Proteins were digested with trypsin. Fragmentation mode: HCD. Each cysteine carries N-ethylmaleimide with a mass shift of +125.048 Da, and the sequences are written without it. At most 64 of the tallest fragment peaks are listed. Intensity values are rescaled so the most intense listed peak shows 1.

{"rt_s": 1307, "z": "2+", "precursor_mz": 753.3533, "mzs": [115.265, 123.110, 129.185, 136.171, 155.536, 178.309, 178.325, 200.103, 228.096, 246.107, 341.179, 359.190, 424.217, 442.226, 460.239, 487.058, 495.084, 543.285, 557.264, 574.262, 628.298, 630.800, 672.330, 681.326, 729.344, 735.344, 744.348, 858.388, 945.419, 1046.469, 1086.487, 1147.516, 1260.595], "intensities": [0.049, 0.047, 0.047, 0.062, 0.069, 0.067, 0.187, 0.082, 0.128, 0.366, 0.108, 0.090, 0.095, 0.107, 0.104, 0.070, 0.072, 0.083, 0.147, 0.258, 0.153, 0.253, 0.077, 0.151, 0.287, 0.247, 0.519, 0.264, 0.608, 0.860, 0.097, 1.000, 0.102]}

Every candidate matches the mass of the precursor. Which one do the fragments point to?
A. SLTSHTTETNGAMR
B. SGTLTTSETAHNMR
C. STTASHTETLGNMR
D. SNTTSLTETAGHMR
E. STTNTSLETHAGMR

B, peptide SGTLTTSETAHNMR.

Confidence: 0.99
Fragment assignments: {"y10": 1147.516, "y9": 1046.469, "y8": 945.419, "precursor-H2O²⁺": 744.348, "b3": 246.107, "y6": 729.344, "y7": 858.388, "y10²⁺": 574.262, "y11²⁺": 630.800, "y5": 628.298, "y12²⁺": 681.326, "y4": 557.264, "b3-H2O": 228.096, "b4-H2O": 341.179, "b5-H2O": 442.226, "b5": 460.239, "y11": 1260.595, "b4": 359.190}